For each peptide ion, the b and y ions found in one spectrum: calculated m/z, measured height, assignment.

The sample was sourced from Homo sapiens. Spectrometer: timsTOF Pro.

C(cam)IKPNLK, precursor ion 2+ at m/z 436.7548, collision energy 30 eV
Masse 471.293, Int. 76.90 (y(4))
Masse 499.270, Int. 100.00 (b(4))
Masse 599.388, Int. 80.76 (y(5))
Masse 613.313, Int. 88.48 (b(5))
Masse 712.472, Int. 93.60 (y(6))

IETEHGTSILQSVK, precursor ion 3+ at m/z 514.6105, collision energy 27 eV
Masse 333.213, Int. 59.23 (y(3))
Masse 461.272, Int. 42.31 (y(4))
Masse 535.304, Int. 89.21 (y(10)^2+)
Masse 574.356, Int. 55.37 (y(5))
Masse 610.283, Int. 35.38 (b(5))
Masse 650.349, Int. 60.79 (y(12)^2+)
Masse 667.305, Int. 63.87 (b(6))
Masse 714.870, Int. 100.00 (y(13)^2+)
Masse 768.352, Int. 46.14 (b(7))
Masse 774.472, Int. 61.52 (y(7))
Masse 855.384, Int. 48.46 (b(8))
Masse 875.520, Int. 43.85 (y(8))
Masse 932.541, Int. 43.85 (y(9))
Masse 1081.552, Int. 59.23 (b(10))

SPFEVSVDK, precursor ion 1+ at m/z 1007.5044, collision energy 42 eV
Masse 448.240, Int. 100.00 (y(4))
Masse 461.203, Int. 56.54 (b(4))
Masse 547.309, Int. 66.65 (y(5))
Masse 560.271, Int. 55.37 (b(5))
Masse 647.304, Int. 14.28 (b(6))
Masse 676.351, Int. 66.06 (y(6))
Masse 746.372, Int. 41.67 (b(7))
Masse 823.420, Int. 33.94 (y(7))
Masse 861.399, Int. 25.00 (b(8))

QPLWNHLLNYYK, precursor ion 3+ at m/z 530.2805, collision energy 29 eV
Masse 310.176, Int. 53.96 (y(2))
Masse 475.758, Int. 97.12 (y(7)^2+)
Masse 587.282, Int. 100.00 (y(4))
Masse 625.819, Int. 64.01 (y(9)^2+)
Masse 700.366, Int. 58.25 (y(5))
Masse 813.451, Int. 50.34 (y(6))

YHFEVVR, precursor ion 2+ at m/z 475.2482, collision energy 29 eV
Masse 301.130, Int. 10.48 (b(2))
Masse 373.256, Int. 20.47 (y(3))
Masse 448.198, Int. 9.99 (b(3))
Masse 502.298, Int. 22.46 (y(4))
Masse 577.241, Int. 28.78 (b(4))
Masse 649.367, Int. 100.00 (y(5))
Masse 786.426, Int. 17.80 (y(6))

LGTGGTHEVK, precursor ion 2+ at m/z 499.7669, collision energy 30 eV
Masse 246.181, Int. 79.05 (y(2))
Masse 375.224, Int. 50.49 (y(3))
Masse 512.283, Int. 100.00 (y(4))
Masse 613.330, Int. 94.29 (y(5))
Masse 624.310, Int. 48.56 (b(7))
Masse 670.352, Int. 81.88 (y(6))
Masse 727.373, Int. 84.77 (y(7))
Masse 753.353, Int. 63.82 (b(8))
Masse 828.421, Int. 62.84 (y(8))
Masse 885.442, Int. 93.31 (y(9))

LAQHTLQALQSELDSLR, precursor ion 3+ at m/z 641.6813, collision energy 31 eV
Masse 276.150, Int. 30.83 (b(5)^2+)
Masse 288.203, Int. 10.44 (y(2))
Masse 313.187, Int. 14.81 (b(3))
Masse 375.235, Int. 17.71 (y(3))
Masse 396.722, Int. 29.13 (b(7)^2+)
Masse 410.214, Int. 25.00 (y(7)^2+)
Masse 432.240, Int. 46.12 (b(8)^2+)
Masse 450.246, Int. 48.78 (b(4))
Masse 474.243, Int. 31.30 (y(8)^2+)
Masse 488.782, Int. 32.03 (b(9)^2+)
Masse 490.262, Int. 23.06 (y(4))
Masse 551.294, Int. 23.55 (b(5))
Masse 552.812, Int. 30.35 (b(10)^2+)
Masse 596.328, Int. 25.00 (b(11)^2+)
Masse 603.346, Int. 33.01 (y(5))
Masse 664.378, Int. 21.85 (b(6))
Masse 732.389, Int. 20.87 (y(6))
Masse 792.436, Int. 45.87 (b(7))
Masse 819.421, Int. 76.22 (y(7))
Masse 863.473, Int. 100.00 (b(8))
Masse 947.479, Int. 46.61 (y(8))
Masse 976.557, Int. 19.67 (b(9))
Masse 1060.563, Int. 24.76 (y(9))
Masse 1104.616, Int. 22.33 (b(10))
Masse 1131.600, Int. 15.05 (y(10))
Masse 1259.659, Int. 14.07 (y(11))

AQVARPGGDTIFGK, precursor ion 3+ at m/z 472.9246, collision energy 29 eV
Masse 204.134, Int. 15.17 (y(2))
Masse 299.171, Int. 49.66 (b(3))
Masse 351.203, Int. 72.41 (y(3))
Masse 446.232, Int. 100.00 (y(9)^2+)
Masse 464.287, Int. 77.25 (y(4))
Masse 559.801, Int. 79.30 (y(11)^2+)
Masse 565.334, Int. 68.95 (y(5))
Masse 609.336, Int. 54.49 (y(12)^2+)
Masse 673.365, Int. 49.66 (y(13)^2+)
Masse 680.361, Int. 37.94 (y(6))
Masse 737.383, Int. 44.82 (y(7))
Masse 794.404, Int. 56.54 (y(8))
Masse 852.432, Int. 46.22 (b(9))
Masse 891.457, Int. 77.25 (y(9))
Masse 1047.558, Int. 75.20 (y(10))

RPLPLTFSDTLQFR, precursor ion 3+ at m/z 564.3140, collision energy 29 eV
Masse 322.187, Int. 100.00 (y(2))
Masse 367.245, Int. 58.35 (b(3))
Masse 450.246, Int. 71.78 (y(3))
Masse 456.769, Int. 9.09 (b(8)^2+)
Masse 464.298, Int. 55.52 (b(4))
Masse 563.330, Int. 94.24 (y(4))
Masse 564.806, Int. 50.24 (b(10)^2+)
Masse 577.382, Int. 62.70 (b(5))
Masse 664.378, Int. 37.79 (y(5))
Masse 678.430, Int. 90.92 (b(6))
Masse 779.405, Int. 28.22 (y(6))
Masse 825.498, Int. 71.29 (b(7))
Masse 866.437, Int. 42.11 (y(7))
Masse 912.530, Int. 28.71 (b(8))
Masse 1013.505, Int. 13.39 (y(8))
Masse 1027.557, Int. 16.75 (b(9))
Masse 1114.553, Int. 37.79 (y(9))
Masse 1128.605, Int. 9.09 (b(10))

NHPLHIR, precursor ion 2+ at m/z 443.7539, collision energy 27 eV
Masse 252.109, Int. 43.97 (b(2))
Masse 425.262, Int. 44.51 (y(3))
Masse 538.346, Int. 29.32 (y(4))
Masse 599.305, Int. 63.33 (b(5))
Masse 635.399, Int. 100.00 (y(5))

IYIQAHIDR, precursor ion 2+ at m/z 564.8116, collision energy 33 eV
Masse 277.155, Int. 87.21 (b(2))
Masse 290.146, Int. 52.64 (y(2))
Masse 403.230, Int. 82.71 (y(3))
Masse 540.289, Int. 45.12 (y(4))
Masse 589.334, Int. 56.40 (b(5))
Masse 611.326, Int. 80.47 (y(5))
Masse 739.385, Int. 63.13 (y(6))
Masse 852.469, Int. 80.47 (y(7))
Masse 1015.532, Int. 100.00 (y(8))

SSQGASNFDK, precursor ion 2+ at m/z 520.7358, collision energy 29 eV
Masse 360.151, Int. 94.24 (b(4))
Masse 610.283, Int. 68.26 (y(5))
Masse 681.320, Int. 75.98 (y(6))
Masse 738.342, Int. 100.00 (y(7))
Masse 779.332, Int. 38.45 (b(8))
Masse 866.400, Int. 79.79 (y(8))